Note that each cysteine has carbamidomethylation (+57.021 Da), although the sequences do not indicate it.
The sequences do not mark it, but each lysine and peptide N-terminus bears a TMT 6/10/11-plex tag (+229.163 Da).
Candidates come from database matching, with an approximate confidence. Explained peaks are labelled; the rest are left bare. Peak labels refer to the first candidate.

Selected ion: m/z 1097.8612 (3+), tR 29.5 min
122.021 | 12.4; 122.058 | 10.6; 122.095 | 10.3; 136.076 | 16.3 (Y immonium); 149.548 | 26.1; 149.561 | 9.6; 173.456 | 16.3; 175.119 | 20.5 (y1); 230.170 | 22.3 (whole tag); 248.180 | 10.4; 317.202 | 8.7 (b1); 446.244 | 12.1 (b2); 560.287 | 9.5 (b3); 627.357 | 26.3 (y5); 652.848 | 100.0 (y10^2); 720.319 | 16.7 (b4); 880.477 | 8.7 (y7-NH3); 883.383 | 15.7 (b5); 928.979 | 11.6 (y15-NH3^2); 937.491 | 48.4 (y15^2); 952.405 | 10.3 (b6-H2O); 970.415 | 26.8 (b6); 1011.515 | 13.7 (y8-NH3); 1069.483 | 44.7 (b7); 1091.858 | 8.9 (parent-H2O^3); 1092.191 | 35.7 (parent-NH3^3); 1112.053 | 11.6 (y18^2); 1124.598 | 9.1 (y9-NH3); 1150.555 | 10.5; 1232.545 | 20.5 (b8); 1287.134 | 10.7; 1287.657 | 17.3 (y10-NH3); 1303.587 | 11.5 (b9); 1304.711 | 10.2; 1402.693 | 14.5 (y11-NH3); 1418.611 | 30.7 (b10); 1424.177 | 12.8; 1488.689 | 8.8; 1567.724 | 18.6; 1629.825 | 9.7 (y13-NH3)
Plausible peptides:
1. SENCYSVYADQVNIDYLMNRPQNLR (very high)
Modifications: only the fixed ones; Monoisotopic mass: 3290.5651 Da; Cleavages seen: 13 of 24; Precursor neutral mass: 3290.562 Da; Order taken from the database: Q11-D15, Y16-R20, P21-L24

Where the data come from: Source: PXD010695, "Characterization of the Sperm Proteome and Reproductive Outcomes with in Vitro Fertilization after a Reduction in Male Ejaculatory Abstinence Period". The sample was taken from Homo sapiens. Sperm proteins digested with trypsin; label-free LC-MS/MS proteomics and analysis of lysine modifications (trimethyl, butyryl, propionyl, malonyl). Conditions of this sample: material: sperm from semen; clinical group: normal. Digest: trypsin. Acquisition details: instrument Orbitrap Fusion, fragmentation HCD.